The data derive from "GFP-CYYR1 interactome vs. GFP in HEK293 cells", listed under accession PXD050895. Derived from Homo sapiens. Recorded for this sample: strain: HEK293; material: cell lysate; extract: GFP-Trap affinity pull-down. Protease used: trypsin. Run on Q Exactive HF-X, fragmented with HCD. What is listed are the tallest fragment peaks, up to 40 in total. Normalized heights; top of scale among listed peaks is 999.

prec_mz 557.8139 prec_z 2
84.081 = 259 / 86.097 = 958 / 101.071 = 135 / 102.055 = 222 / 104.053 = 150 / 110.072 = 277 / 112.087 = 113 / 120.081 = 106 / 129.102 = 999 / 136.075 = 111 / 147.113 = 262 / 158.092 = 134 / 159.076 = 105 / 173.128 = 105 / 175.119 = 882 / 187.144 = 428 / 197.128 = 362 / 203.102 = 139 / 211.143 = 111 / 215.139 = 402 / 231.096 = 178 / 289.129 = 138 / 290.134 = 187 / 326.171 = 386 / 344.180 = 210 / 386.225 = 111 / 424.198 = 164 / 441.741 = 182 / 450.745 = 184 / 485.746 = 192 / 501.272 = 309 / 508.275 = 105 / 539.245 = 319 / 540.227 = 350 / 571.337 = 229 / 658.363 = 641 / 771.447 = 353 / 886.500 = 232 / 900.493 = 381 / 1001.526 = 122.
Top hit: LTELSGNPRK
How sure: 99%
Calculated monoisotopic mass: 1113.6142 Da | Mass error: -0.9 ppm | Precursor neutral mass: 1113.613 Da
Assigned peaks: 84.08 imm(K-NH3), 86.10 imm(L/I), 102.06 imm(E), 112.09 imm(R-NH3), 129.10 y1-H2O, 147.11 y1, 187.14 a2, 197.13 b2-H2O, 203.10 TE-CO internal, 215.14 b2, 231.10 TE internal, 326.17 b3-H2O, 344.18 b3, 386.23 y7^2, 441.74 y8-H2O^2, 450.75 y8^2, 501.27 y9^2, 571.34 y5, 658.36 y6, 771.45 y7, 900.49 y8, 1001.53 y9